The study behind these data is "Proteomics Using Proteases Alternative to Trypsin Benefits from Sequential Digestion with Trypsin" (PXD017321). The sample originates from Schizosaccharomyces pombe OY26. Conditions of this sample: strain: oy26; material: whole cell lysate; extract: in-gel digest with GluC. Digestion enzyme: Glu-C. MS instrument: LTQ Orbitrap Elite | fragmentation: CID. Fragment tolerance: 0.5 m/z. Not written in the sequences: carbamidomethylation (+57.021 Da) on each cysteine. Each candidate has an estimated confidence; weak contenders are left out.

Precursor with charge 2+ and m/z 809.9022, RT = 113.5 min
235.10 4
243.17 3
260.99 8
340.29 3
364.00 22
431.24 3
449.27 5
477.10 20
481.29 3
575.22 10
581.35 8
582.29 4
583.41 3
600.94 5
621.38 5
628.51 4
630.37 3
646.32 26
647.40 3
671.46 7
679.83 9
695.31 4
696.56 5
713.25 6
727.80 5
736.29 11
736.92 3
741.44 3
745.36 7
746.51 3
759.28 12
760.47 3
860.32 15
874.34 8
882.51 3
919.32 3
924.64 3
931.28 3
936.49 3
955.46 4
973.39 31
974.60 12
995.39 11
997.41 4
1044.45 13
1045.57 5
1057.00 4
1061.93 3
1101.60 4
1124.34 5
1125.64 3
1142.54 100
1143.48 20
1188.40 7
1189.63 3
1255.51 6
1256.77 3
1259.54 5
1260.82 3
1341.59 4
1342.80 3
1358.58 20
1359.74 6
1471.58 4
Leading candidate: SFEIPNADVAGSAVLE [99%]
Modified residues: none
Formula: C71H111N17O26
Theoretical neutral mass: 1617.7886 Da
Precursor error: +0.8 ppm
Bond coverage: 11 of 15
Protein: Uncharacterized RNA-binding protein C25G10.01 (SPAC25G10.01, Q10422)
Protein's organism: Schizosaccharomyces pombe
Fragment matches: 235.10: b2, 260.99: y2, 364.00: b3, 431.24: y4, 449.27: a4, 477.10: b4, 575.22: y6, 646.32: y7, 647.40: y7+i, 745.36: y8, 746.51: y8+i, 759.28: b7, 760.47: b7+i, 860.32: y9, 874.34: b8, 955.46: b9-18, 973.39: b9, 1044.45: b10, 1142.54: y12, 1143.48: y12+i, 1188.40: b12, 1255.51: y13, 1259.54: b13, 1341.59: b14-17, 1358.58: b14, 1359.74: b14+i, 1471.58: b15